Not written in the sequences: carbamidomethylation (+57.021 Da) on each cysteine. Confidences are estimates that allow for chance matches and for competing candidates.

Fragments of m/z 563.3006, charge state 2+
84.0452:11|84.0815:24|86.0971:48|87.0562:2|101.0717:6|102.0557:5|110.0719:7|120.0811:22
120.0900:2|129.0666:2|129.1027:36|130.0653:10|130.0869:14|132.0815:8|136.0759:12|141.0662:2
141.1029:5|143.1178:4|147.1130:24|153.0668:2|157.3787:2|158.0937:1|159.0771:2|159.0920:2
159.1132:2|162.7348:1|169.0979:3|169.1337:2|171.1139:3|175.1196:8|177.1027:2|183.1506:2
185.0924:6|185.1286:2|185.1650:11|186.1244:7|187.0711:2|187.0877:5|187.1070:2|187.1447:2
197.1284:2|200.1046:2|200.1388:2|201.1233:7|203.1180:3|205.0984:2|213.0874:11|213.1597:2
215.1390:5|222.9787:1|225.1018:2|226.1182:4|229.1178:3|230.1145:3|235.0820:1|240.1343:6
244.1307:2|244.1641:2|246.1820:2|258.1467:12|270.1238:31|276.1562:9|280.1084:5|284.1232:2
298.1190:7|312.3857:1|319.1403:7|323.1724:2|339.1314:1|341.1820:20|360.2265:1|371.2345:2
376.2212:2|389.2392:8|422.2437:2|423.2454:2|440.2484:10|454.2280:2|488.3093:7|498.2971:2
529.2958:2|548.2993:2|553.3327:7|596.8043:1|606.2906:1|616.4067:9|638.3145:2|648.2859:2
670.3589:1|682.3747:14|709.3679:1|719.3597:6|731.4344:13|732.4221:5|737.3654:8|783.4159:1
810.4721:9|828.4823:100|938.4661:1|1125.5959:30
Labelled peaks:
84.0452 a1
84.0815 immonium K-NH3
86.0971 immonium L/I
101.0717 immonium Q
102.0557 immonium E
129.1027 y1-H2O
130.0869 y1-NH3
147.1130 y1
159.0920 immonium W
185.0924 internal PD-CO
185.1650 internal VI-CO
213.0874 internal PD
213.1597 internal VI
244.1307 internal DK
258.1467 y2-H2O
270.1238 a2
276.1562 y2
280.1084 b2-H2O
298.1190 b2
341.1820 internal PDK
371.2345 y3-H2O
389.2392 y3
440.2484 internal PDKV
488.3093 y4
553.3327 internal PDKVI
616.4067 y5
682.3747 internal PDKVIE
709.3679 a6
719.3597 b6-H2O
731.4344 y6
737.3654 b6
810.4721 y7-H2O
828.4823 y7
1125.5959 p
Sequence: (pyro)-QWPDKVIEK (99%)
Mods: cyclisation to pyroglutamate on the N-terminus
Monoisotopic mass: 1124.5866 Da
Share of listed intensity explained: 70%
Bonds covered: 7 of 8
Neutral mass: 1124.587 Da

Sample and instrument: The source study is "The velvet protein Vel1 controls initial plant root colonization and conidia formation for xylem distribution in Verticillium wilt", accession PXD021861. Sample source (organism): Verticillium dahliae JR2. Sample conditions: strain: JR2; material: mycelium; medium: potato dextrose medium; time: 72 h growth; extract: GFP-Trap affinity pull-down. Digestion enzyme: trypsin. MS instrument: Q Exactive HF. These are deconvoluted peaks, so an ion of higher charge, the precursor included, can appear at its 1+ m/z.